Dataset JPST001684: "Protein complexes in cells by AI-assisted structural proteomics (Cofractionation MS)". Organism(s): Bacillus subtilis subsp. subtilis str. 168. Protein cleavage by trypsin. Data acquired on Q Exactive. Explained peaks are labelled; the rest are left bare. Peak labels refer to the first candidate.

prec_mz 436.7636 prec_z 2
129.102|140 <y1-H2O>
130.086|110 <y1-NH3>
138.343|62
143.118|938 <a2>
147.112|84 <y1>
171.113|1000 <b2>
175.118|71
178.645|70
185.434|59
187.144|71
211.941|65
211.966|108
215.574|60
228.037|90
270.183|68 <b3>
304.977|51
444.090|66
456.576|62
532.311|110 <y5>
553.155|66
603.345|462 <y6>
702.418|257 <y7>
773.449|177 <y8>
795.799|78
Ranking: {"VAVAANSLK": "99%"}
Molecular formula: C38H69N11O12; Calculated monoisotopic mass: 871.5127 Da; Precursor error: -0.1 ppm; Share of listed intensity explained: 77%; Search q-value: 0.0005; From protein: DNA-directed RNA polymerase subunit beta' (rpoC, P37871); Organism: Bacillus subtilis; Measured neutral mass: 871.513 Da